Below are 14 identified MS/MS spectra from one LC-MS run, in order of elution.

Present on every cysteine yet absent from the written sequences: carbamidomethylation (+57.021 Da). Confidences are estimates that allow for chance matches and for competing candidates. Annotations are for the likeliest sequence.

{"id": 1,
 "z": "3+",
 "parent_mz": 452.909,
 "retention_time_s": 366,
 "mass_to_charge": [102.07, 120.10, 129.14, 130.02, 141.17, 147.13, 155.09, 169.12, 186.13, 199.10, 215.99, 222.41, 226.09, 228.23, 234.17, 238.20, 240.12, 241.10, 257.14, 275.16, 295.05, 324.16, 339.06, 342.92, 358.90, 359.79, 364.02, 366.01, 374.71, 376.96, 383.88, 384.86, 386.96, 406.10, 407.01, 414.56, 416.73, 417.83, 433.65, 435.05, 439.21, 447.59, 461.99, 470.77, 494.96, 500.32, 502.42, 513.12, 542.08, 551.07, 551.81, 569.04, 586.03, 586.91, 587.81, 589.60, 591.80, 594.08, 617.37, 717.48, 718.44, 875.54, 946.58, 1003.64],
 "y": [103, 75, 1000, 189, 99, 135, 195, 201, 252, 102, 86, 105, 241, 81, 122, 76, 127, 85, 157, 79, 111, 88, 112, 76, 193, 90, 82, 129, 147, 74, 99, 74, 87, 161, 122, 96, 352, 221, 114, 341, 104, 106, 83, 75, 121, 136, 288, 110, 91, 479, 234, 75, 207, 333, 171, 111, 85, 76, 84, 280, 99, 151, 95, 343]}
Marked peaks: 147.13 is y1 +K, 234.17 is y2 +S, 717.48 is y6, 875.54 is y8 +SA, 946.58 is y9 +A, 1003.64 is y10 +G, 502.42 is y10^2+, 551.07 is y11^2+ +P, 186.13 is b2 +GK, 257.14 is b3 +A, 169.12 is b2-NH3, 120.10 is b3-H2O^2+, 129.14 is y1-H2O or b3^2+, 718.44 is y6 isotope
Match: GKAPGASAPKEESK, probability 99%
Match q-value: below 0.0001; Order taken from the database: G1-K2, S7-A8, P9-E12

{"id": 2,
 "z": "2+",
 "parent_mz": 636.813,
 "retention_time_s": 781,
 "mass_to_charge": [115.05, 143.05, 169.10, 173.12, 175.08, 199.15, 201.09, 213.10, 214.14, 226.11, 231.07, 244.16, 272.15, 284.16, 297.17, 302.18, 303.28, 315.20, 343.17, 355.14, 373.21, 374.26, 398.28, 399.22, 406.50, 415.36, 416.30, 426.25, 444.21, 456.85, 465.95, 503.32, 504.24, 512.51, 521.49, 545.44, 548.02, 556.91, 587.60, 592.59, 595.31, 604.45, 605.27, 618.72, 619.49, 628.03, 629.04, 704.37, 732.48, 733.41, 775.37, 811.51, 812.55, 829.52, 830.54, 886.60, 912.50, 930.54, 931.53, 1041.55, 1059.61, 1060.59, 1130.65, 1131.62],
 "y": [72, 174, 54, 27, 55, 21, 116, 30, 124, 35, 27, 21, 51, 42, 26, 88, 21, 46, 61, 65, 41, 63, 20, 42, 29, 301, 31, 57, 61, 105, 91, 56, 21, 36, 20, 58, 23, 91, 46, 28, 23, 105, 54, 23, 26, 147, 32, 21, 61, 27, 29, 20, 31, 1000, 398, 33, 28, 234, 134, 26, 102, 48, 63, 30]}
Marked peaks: 175.08 is y1 +R, 303.28 is y2 +Q, 374.26 is y3 +A, 503.32 is y4 +E, 604.45 is y5 +T, 732.48 is y6 +Q, 829.52 is y7 +P, 415.36 is y7^2+, 930.54 is y8 +T, 465.95 is y8^2+, 1059.61 is y9 +E, 1130.65 is y10 +A, 143.05 is b2 +AA, 214.14 is b3 +A, 343.17 is b4 +E, 444.21 is b5 +T, 811.51 is y7-H2O, 812.55 is y7-NH3, 912.50 is y8-H2O, 456.85 is y8-H2O^2+, 1041.55 is y9-H2O, 556.91 is y10-H2O^2+, 426.25 is b5-H2O, 315.20 is a4, 628.03 is prec-H2O^2+, 504.24 is y4 isotope, 605.27 is y5 isotope, 733.41 is y6 isotope, 830.54 is y7 isotope, 931.53 is y8 isotope, 1060.59 is y9 isotope, 1131.62 is y10 isotope
Match: AAAETPQTEAQR, probability 99%
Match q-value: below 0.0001; Order taken from the database: none

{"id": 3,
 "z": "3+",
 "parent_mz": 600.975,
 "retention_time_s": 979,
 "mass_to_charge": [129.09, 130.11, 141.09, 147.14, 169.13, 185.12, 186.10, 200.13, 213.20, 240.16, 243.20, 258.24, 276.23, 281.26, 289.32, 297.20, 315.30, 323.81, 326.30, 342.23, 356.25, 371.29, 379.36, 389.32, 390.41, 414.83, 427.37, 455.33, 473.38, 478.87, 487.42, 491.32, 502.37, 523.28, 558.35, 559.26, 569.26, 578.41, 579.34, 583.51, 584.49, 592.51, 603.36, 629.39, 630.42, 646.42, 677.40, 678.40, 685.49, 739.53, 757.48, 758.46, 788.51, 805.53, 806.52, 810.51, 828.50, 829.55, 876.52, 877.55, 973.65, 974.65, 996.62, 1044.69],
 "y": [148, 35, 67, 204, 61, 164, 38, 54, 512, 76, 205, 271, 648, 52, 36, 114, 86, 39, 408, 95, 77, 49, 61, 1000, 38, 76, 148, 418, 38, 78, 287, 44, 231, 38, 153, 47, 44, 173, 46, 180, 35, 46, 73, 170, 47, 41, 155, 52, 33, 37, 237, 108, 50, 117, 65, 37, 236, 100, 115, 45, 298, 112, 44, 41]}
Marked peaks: 147.14 is y1 +K, 289.32 is y3 +AA, 491.32 is y5 +SD, 578.41 is y6 +S, 677.40 is y7 +V, 805.53 is y8 +Q, 876.52 is y9 +A, 973.65 is y10 +P, 1044.69 is y11 +A, 558.35 is b6, 629.39 is b7 +A, 315.30 is b7^2+, 757.48 is b8 +Q, 379.36 is b8^2+, 828.50 is b9 +A, 414.83 is b9^2+, 996.62 is b11 +PA, 129.09 is y1-H2O, 473.38 is y5-H2O, 788.51 is y8-NH3, 739.53 is b8-H2O, 810.51 is b9-H2O, 603.36 is b13-H2O^2+, 243.20 is a3, 487.42 is b5 or y10^2+, 559.26 is b6 isotope, 579.34 is y6 isotope, 630.42 is b7 isotope, 678.40 is y7 isotope, 758.46 is b8 isotope, 806.52 is y8 isotope, 829.55 is b9 isotope, 877.55 is y9 isotope, 974.65 is y10 isotope
Match: KAASEAAQAPAQVSSDAAK, probability 99%
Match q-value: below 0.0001; Order taken from the database: K1-A6, S15-D16

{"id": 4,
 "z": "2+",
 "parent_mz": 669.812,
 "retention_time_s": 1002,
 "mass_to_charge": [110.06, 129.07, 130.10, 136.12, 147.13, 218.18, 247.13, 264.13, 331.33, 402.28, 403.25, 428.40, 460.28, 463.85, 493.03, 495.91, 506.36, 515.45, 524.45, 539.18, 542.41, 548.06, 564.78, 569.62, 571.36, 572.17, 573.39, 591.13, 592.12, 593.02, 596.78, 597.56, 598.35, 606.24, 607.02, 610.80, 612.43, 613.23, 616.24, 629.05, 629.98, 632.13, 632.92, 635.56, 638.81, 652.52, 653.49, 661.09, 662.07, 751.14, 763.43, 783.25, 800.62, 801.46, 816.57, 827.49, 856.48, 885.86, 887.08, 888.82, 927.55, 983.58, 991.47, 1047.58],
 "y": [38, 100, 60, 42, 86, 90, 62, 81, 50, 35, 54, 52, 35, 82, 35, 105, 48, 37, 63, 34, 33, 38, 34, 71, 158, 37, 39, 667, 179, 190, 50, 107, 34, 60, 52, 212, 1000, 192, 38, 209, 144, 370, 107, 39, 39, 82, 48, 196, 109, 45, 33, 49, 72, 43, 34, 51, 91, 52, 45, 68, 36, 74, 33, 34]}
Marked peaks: 147.13 is y1 +K, 218.18 is y2 +A, 331.33 is y3 +I, 460.28 is y4 +E, 1047.58 is y9, 524.45 is y9^2+, 129.07 is y1-H2O, 991.47 is b8-NH3, 264.13 is a2, 495.91 is y8^2+ or b8-H2O^2+, 661.09 is prec-H2O^2+, 110.06 is imm. H, 136.12 is imm. Y
Match: QYGVM[Oxidation]M[Oxidation]HEIAK, probability 90%
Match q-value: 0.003; Order taken from the database: Q1-Y2, G3-H7

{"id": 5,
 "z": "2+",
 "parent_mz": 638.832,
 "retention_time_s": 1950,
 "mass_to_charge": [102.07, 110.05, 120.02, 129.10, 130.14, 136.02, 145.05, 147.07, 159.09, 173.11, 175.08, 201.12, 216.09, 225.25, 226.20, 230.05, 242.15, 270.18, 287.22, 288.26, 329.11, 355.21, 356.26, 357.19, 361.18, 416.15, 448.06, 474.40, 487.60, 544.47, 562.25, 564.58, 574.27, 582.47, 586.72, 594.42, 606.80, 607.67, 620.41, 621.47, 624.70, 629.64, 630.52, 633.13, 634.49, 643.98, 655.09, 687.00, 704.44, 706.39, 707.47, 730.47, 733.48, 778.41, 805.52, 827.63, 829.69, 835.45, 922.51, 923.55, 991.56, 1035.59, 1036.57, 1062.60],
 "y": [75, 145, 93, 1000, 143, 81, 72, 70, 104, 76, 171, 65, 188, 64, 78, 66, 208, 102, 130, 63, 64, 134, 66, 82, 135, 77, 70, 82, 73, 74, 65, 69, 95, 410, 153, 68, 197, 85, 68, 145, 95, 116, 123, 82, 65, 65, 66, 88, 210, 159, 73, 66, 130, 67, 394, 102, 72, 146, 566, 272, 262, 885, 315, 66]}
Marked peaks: 175.08 is y1 +R, 706.39 is y5, 835.45 is y6 +E, 922.51 is y7 +S, 1035.59 is y8 +L, 582.47 is y9^2+ +K, 242.15 is b2 +LK, 355.21 is b3 +L, 829.69 is b7, 225.25 is b2-NH3, 707.47 is y5 isotope, 923.55 is y7 isotope, 1036.57 is y8 isotope
Match: LKLSEEELCR, probability 99%
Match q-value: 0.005; Order taken from the database: L8-C9

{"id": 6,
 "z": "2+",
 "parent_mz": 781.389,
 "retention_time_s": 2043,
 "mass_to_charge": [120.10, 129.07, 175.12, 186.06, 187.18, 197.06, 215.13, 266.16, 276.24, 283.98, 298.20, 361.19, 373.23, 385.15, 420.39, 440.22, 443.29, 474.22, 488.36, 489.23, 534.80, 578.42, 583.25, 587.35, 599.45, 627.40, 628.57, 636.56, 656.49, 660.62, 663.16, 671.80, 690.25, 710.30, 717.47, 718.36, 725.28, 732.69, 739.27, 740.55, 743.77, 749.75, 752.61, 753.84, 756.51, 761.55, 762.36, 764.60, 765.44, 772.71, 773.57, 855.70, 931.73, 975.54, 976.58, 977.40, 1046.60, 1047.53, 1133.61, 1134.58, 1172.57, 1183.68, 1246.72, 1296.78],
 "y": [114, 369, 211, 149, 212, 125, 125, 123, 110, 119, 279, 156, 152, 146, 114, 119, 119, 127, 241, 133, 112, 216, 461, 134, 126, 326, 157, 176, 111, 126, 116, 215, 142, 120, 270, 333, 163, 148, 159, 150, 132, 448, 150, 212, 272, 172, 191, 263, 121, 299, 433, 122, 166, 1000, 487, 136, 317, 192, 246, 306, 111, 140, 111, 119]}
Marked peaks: 175.12 is y1 +R, 690.25 is y6, 975.54 is y9 +PTS, 1046.60 is y10 +A, 1133.61 is y11 +S, 1246.72 is y12 +L, 215.13 is b2 +IT, 587.35 is b6, 298.20 is b3-H2O, 187.18 is a2, 488.36 is a5 or y9^2+, 772.71 is prec-H2O^2+, 976.58 is y9 isotope, 1047.53 is y10 isotope
Match: ITTLSAPTSGEAEER, probability 99%
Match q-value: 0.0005; Order taken from the database: I1-T2, P7-S9, G10-E14

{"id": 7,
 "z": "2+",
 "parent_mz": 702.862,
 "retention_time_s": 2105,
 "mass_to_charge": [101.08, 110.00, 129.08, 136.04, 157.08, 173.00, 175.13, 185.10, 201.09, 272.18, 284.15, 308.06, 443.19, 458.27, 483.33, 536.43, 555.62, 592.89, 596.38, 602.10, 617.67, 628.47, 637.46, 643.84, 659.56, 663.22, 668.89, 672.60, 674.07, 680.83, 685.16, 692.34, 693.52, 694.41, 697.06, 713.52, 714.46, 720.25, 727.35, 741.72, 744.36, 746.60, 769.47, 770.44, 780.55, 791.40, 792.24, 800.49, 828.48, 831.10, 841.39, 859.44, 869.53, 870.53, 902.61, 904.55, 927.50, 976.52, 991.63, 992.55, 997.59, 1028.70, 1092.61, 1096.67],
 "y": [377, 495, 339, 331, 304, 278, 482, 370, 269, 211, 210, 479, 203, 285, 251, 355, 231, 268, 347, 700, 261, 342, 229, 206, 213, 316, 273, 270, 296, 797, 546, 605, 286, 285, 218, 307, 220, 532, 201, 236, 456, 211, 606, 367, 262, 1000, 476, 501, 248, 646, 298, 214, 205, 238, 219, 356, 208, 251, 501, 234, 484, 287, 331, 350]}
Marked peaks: 175.13 is y1 +R, 458.27 is y4 +PAD, 692.34 is y6 +M[Oxidation]S, 791.40 is y7 +V, 904.55 is y8 +L, 991.63 is y9 +S, 1092.61 is y10 +T, 185.10 is b2 +LA, 713.52 is b7, 272.18 is y2-H2O, 637.46 is y12-H2O^2+, 483.33 is b5-H2O, 596.38 is b6-H2O, 157.08 is a2 or y1-H2O, 693.52 is y6 isotope, 792.24 is y7 isotope, 992.55 is y9 isotope
Match: LAQTSLVM[Oxidation]SPADR, probability 99%
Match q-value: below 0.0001; Order taken from the database: L1-A2, M8-S9, P10-D12

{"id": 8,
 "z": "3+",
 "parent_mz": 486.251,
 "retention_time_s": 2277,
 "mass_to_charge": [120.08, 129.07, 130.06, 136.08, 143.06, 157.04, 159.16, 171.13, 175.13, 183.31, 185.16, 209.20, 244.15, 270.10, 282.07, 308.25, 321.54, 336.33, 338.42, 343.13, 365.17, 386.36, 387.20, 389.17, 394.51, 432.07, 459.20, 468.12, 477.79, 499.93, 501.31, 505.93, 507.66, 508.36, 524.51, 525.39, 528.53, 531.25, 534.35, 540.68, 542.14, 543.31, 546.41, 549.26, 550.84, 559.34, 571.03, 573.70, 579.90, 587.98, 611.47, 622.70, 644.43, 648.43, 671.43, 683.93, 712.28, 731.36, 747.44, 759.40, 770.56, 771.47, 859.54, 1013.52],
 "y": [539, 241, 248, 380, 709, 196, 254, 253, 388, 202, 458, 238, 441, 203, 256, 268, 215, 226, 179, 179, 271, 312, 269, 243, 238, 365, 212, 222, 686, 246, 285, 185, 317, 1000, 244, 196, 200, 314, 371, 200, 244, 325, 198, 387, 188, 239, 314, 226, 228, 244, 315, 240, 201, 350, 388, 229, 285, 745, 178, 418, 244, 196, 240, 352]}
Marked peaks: 175.13 is y1 +R, 508.36 is y4 +PHV, 671.43 is y5 +Y, 336.33 is y5^2+, 770.56 is y6 +V, 1013.52 is y8 +NE, 507.66 is y8^2+, 171.13 is b2 +AV, 157.04 is y1-H2O, 143.06 is a2, 136.08 is imm. Y
Match: AVLCNEVYPHVR, probability 99%
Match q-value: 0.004; Order taken from the database: A1-V2, L3-C4, N5-E6, P9-V11

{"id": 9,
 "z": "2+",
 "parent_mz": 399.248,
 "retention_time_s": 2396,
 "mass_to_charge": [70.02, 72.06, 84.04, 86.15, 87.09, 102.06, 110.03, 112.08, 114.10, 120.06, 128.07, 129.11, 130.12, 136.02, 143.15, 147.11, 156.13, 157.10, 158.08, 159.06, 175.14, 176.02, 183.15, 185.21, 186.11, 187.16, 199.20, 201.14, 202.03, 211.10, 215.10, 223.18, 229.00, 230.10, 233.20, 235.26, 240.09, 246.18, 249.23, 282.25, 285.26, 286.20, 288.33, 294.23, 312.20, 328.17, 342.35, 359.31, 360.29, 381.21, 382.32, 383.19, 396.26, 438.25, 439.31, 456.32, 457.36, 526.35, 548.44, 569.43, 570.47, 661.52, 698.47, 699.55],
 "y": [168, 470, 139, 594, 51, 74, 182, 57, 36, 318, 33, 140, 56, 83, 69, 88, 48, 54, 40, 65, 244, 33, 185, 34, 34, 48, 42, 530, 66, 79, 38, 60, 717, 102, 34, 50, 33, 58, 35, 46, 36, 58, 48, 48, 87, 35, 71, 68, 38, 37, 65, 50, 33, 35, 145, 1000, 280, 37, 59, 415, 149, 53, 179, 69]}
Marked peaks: 175.14 is y1 +R, 246.18 is y2 +A, 359.31 is y3 +L, 456.32 is y4 +P, 569.43 is y5 +I, 698.47 is y6 +E, 439.31 is b4, 211.10 is b2-H2O, 201.14 is a2, 229.00 is y4^2+ or b2, 70.02 is imm. P, 86.15 is imm. L/I, 457.36 is y4 isotope, 570.47 is y5 isotope, 699.55 is y6 isotope
Match: VEIPLAR, probability 98%
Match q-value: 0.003; Order taken from the database: none

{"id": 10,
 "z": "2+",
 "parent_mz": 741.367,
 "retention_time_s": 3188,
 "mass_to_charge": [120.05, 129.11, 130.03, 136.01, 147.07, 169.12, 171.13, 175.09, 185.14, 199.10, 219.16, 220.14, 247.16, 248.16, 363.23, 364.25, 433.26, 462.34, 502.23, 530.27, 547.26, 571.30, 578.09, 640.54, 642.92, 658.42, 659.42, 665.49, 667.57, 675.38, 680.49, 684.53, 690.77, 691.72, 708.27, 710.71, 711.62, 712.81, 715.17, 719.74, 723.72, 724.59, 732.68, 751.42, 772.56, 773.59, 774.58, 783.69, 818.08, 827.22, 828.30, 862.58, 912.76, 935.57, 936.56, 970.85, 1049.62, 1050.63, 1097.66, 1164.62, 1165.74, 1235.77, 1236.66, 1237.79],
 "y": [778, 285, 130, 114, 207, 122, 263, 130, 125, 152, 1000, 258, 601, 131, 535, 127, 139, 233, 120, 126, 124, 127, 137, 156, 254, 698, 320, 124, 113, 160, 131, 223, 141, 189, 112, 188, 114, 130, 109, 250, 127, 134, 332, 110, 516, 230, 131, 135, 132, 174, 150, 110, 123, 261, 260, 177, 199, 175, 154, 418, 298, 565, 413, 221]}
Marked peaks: 147.07 is y1 +K, 363.23 is y3 +SE, 462.34 is y4 +V, 658.42 is y6 +PV, 772.56 is y7 +N, 935.57 is y8 +Y, 1049.62 is y9 +N, 1164.62 is y10 +D, 1235.77 is y11 +A, 247.16 is b2 +VF, 433.26 is b4 +AD, 547.26 is b5 +N, 129.11 is y1-H2O, 530.27 is b5-NH3, 219.16 is a2, 732.68 is prec-H2O^2+, 120.05 is imm. F, 136.01 is imm. Y, 364.25 is y3 isotope, 659.42 is y6 isotope, 773.59 is y7 isotope, 1165.74 is y10 isotope, 1236.66 is y11 isotope
Match: VFADNYNPVVSEK, probability 99%
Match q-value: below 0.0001; Order taken from the database: V1-F2, P8-V9, S11-E12

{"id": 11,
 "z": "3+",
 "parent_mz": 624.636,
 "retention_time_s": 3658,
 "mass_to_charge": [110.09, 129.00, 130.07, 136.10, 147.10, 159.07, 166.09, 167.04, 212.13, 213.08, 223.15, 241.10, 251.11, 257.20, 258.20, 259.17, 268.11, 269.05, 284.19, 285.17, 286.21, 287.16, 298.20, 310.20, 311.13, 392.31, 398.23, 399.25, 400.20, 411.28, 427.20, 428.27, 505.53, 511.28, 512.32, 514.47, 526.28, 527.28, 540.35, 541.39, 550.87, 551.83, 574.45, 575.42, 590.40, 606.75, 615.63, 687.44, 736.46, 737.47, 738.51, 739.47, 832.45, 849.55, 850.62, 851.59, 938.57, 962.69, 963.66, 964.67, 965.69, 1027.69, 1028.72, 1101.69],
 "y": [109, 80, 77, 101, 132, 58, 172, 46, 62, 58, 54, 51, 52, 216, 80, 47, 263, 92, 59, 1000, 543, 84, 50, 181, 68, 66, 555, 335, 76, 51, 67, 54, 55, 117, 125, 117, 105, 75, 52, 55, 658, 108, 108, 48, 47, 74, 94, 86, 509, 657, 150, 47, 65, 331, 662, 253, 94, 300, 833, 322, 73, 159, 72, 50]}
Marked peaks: 411.28 is y3 +VHR, 574.45 is y4 +Y, 687.44 is y5 +L, 1027.69 is y8 +PGW, 514.47 is y8^2+, 615.63 is y10^2+ +TT, 849.55 is b15^2+, 241.10 is b2-H2O, 110.09 is imm. H, 136.10 is imm. Y, 159.07 is imm. W, 575.42 is y4 isotope, 1028.72 is y8 isotope
Match: EETPDATTPGWLYVHR, probability 90%
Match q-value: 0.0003; Order taken from the database: E1-A6, P9-W11, V14-H15

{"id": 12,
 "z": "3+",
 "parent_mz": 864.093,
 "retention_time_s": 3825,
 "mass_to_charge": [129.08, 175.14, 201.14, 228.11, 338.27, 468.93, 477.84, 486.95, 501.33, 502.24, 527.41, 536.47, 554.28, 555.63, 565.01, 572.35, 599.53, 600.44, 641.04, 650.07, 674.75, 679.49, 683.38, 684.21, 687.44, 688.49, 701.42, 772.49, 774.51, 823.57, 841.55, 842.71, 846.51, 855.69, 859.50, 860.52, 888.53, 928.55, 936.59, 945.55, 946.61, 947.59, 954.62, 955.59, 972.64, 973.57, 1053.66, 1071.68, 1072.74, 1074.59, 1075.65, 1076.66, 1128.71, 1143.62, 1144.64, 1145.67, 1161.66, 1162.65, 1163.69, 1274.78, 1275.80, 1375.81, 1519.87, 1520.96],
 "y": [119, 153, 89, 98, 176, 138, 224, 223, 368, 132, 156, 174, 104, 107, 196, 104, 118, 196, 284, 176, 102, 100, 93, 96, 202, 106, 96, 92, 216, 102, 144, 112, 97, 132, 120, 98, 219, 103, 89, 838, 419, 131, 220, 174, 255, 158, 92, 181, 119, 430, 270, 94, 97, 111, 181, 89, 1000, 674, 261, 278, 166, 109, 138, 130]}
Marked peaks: 175.14 is y1 +R, 338.27 is y2 +Y, 501.33 is y3 +Y, 600.44 is y4 +V, 687.44 is y5 +S, 774.51 is y6 +S, 888.53 is y7 +N, 945.55 is y8 +G, 1074.59 is y9 +E, 1161.66 is y10 +S, 1274.78 is y11 +L, 1375.81 is y12 +T, 1519.87 is y14 +GS, 572.35 is b5, 701.42 is b6 +E, 772.49 is b7 +A, 859.50 is b8 +S, 972.64 is b9 +L, 486.95 is b9^2+, 1071.68 is b10 +V, 536.47 is b10^2+, 1128.71 is b11 +G, 565.01 is b11^2+, 823.57 is b16^2+, 928.55 is y8-NH3, 1143.62 is y10-H2O, 1144.64 is y10-NH3, 679.49 is y12-H2O^2+, 936.59 is y18-H2O^2+, 683.38 is b6-H2O, 841.55 is b8-H2O, 954.62 is b9-H2O, 1053.66 is b10-H2O, 599.53 is b12-H2O^2+, 650.07 is b13-H2O^2+, 502.24 is y3 isotope, 946.61 is y8 isotope, 973.57 is b9 isotope, 1072.74 is b10 isotope, 1075.65 is y9 isotope, 1145.67 is y10-NH3 isotope, 1162.65 is y10 isotope, 1275.80 is y11 isotope, 1520.96 is y14 isotope
Match: EQSKVEASLVGSTLSEGNSSVYYR, probability 99%
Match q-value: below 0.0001; Order taken from the database: E1-V5

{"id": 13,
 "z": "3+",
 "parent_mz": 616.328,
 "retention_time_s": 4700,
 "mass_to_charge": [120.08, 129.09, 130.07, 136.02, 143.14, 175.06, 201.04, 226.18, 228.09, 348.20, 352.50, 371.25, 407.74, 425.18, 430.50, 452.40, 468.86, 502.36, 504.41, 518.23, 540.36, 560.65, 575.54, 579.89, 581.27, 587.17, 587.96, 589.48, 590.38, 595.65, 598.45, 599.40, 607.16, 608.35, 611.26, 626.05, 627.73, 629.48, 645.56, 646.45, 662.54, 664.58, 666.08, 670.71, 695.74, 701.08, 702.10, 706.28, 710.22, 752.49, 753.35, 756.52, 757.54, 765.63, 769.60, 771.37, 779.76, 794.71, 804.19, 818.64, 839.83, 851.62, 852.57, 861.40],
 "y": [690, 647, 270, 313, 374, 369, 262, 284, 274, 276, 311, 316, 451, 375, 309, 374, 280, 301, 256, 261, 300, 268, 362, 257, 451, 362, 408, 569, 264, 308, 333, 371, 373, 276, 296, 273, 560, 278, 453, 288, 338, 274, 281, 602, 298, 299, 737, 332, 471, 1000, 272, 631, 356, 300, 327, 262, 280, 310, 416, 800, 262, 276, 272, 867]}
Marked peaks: 175.06 is y1 +R, 589.48 is y5, 752.49 is y6 +Y, 851.62 is y7 +V, 371.25 is y3 or b3, 120.08 is imm. F, 136.02 is imm. Y, 590.38 is y5 isotope, 753.35 is y6 isotope
Match: QEIVPQATEVYFAPVR, probability 90%
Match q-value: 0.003; Order taken from the database: Q1-E9, F12-V15

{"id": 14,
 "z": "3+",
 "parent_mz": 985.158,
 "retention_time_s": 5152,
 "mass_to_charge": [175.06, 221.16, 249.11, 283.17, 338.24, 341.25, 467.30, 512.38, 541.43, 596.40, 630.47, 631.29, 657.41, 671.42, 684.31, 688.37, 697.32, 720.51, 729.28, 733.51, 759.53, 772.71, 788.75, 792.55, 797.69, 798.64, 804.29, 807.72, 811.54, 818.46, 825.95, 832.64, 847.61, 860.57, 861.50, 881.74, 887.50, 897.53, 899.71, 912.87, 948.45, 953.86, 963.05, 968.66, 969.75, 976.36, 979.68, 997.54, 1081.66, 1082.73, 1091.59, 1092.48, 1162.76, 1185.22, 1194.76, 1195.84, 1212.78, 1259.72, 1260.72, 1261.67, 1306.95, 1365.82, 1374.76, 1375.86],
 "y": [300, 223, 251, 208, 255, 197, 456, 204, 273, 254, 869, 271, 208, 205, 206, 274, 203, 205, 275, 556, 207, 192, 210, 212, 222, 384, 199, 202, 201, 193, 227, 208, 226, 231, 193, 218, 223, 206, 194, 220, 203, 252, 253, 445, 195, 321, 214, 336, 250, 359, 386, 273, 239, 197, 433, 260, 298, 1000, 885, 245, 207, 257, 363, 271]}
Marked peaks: 175.06 is y1 +R, 467.30 is y3 +YE, 630.47 is y4 +Y, 759.53 is y5 +E, 887.50 is y6 +Q, 1091.59 is y8 +GF, 1259.72 is y10 +PA, 1374.76 is y11 +D, 512.38 is b5, 897.53 is b9, 968.66 is b10 +A, 1081.66 is b11 +L, 541.43 is b11^2+, 1194.76 is b12 +I, 1212.78 is y21-H2O^2+, 1162.76 is y9 or b22^2+, 631.29 is y4 isotope, 969.75 is b10 isotope, 1092.48 is y8 isotope, 1195.84 is b12 isotope, 1260.72 is y10 isotope, 1375.86 is y11 isotope
Match: IGILDKEGAALIEQQDPAGFQEYYER, probability 99%
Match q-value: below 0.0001; Order taken from the database: I1-D5, K6-A9, E13-Q15, P17-A18, G19-F20, Y24-E25

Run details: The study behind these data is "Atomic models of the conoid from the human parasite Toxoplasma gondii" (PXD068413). The sample is from Toxoplasma gondii. Proteolysis: trypsin. Data were collected on Orbitrap Eclipse. Fragment m/z values are accurate only to about 0.5.